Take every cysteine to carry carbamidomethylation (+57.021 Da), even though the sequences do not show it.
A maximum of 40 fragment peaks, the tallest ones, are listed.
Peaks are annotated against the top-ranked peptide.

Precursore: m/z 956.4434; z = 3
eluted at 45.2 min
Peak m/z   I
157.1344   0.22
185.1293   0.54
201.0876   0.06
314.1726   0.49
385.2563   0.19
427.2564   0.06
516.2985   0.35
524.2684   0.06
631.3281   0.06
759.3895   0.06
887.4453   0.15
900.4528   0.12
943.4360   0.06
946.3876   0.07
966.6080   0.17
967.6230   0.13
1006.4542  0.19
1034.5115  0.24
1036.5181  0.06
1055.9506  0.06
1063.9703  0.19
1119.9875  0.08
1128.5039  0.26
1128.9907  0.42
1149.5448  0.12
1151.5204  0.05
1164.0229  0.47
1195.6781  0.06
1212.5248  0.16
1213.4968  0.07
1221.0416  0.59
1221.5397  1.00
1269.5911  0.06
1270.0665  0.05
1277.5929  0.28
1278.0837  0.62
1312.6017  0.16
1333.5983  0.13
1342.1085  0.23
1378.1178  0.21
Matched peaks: 385.2563 = y3; 516.2985 = y4; 631.3281 = y5; 759.3895 = y6; 887.4453 = y7; 1034.5115 = y8; 1149.5448 = y9; 1312.6017 = y10; 1006.4542 = y15++; 1063.9703 = y16++; 1128.5039 = y17++; 1164.0229 = y18++; 1221.0416 = y19++; 1277.5929 = y20++; 1342.1085 = y21++; 185.1293 = b2; 314.1726 = b3; 427.2564 = b4; 1119.9875 = y17-NH3++; 1212.5248 = y19-NH3++; 1333.5983 = y21-NH3++; 524.2684 = b5-NH3; 157.1344 = a2; 201.0876 = int AE; 1221.5397 = y19++ M+1; 1278.0837 = y20++ M+1
What it could be:
- LAELNAEDQNRWDYDFQQDMPLR [0.99]
Modified residues: none; Formula: C124H183N35O42S; Calculated mass: 2866.2981 Da; Precursor mass error: +3.6 ppm; Matched intensity: 81%; Protein: Cyclin-dependent kinase inhibitor 1C (CDKN1C, P49918); Location: 50-72; Precursor neutral mass: 2866.308 Da; Residues the ladder does not order: L1-A2, Q9-D13, P21-R23

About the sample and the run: The sample was obtained from Homo sapiens. Proteins were proteolysed with trypsin. The data were collected using HCD fragmentation.